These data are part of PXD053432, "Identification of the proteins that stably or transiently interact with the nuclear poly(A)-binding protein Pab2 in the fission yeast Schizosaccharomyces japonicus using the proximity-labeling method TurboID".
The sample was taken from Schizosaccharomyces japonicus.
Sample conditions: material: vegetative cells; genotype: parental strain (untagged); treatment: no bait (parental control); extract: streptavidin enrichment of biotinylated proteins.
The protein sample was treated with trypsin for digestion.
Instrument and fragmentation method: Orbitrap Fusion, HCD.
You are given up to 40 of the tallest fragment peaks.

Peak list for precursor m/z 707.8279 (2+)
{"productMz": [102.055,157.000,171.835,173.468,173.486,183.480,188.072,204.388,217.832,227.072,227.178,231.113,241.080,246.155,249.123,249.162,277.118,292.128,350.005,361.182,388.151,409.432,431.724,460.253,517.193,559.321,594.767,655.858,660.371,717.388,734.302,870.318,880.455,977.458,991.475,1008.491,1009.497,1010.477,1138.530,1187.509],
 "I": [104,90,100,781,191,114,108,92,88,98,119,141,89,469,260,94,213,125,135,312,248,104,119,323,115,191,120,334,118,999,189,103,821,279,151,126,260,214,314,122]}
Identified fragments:
m/z 102.055: a1
m/z 246.155: y2
m/z 249.123: a2
m/z 277.118: b2
m/z 361.182: y3
m/z 388.151: b3-H2O
m/z 431.724: y8-H2O^2+
m/z 460.253: y4
m/z 517.193: b4-H2O
m/z 559.321: y5
m/z 660.371: y6
m/z 717.388: y7
m/z 880.455: y8
m/z 991.475: y9-H2O
m/z 1009.497: y9
m/z 1138.530: y10
Peptide: EFEEYGTVVN[+0.9840]AR [firm]
Mods: deamidation on N10 | Formula: C62H91N15O23 | Mass error: +0.0 ppm | Intensity explained: 56% | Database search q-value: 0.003 | Protein: RRM domain-containing protein (gar2, B6JV57) | Position in protein: 225-236 | Precursor neutral mass: 1413.641 Da | Residues the ladder does not order: E1-F2, A11-R12